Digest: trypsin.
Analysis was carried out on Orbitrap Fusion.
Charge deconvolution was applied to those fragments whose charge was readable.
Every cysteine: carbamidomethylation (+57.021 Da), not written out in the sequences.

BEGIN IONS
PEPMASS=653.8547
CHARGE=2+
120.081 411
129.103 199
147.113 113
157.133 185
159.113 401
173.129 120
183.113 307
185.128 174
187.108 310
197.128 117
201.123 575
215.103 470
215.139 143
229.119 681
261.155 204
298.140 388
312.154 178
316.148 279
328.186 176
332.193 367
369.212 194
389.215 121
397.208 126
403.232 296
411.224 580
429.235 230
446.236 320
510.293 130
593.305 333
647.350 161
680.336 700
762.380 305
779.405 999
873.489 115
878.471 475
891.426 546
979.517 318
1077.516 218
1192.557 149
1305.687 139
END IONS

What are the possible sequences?
VDLTVVSFGGANK
Match confidence: very high, 99%

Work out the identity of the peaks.
  120.081 F immonium
  129.103 y1-H2O
  147.113 y1
  173.129 int. TV-CO
  183.113 int. TV-H2O
  187.108 a2
  197.128 int. LT-H2O
  201.123 int. TV
  215.103 b2
  215.139 int. LT
  229.119 int. DL
  261.155 y2
  328.186 b3
  332.193 y3
  389.215 y4
  411.224 b4-H2O
  429.235 b4
  446.236 y5
  510.293 b5-H2O
  593.305 y6
  680.336 y7
  762.380 y8-NH3
  779.405 y8
  878.471 y9
  979.517 y10

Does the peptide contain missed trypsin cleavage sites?
No, none.

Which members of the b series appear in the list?
b2, b3 and b4.

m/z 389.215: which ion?
The ion observed at m/z 389.215 is y4. It represents the last 4 residues (GANK), charge 1+.